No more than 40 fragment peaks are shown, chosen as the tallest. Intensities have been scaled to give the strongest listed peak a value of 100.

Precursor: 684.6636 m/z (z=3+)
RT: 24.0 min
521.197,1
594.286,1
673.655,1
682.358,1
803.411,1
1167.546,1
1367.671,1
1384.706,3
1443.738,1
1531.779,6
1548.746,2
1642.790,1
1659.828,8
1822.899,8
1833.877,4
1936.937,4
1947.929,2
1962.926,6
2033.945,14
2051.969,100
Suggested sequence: DNYQFAKYRSFKVADEA, probability 0.99
Modified residues: none; Precursor error: -2.9 ppm; Intensity explained: 85%; Bonds covered: 8 of 16; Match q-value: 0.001; From protein: Ficolin-2 (FCN2, Q15485); Residues: 200-216; Taxon: Homo sapiens; Residues the ladder does not order: A6-K12, V13-D15
Annotated peaks:
521.197  b4
1384.706  y12
1531.779  y13
1548.746  b12
1659.828  y14
1822.899  y15
1833.877  b15
1936.937  y16
1962.926  b16
2051.969  precursor

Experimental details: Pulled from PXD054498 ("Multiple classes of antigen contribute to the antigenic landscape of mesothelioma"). The sample was sourced from Homo sapiens. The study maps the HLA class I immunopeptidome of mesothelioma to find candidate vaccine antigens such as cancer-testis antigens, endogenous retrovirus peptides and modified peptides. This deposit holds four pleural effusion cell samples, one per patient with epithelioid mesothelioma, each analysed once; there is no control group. Recorded for this sample: material: pleural effusion cells; clinical group: epithelioid malignant pleural mesothelioma; extract: HLA class I peptides (W6/32 immunoprecipitation). The peptides went into the measurement without being digested by a protease. MS used: Bruker Daltonics timsTOF series.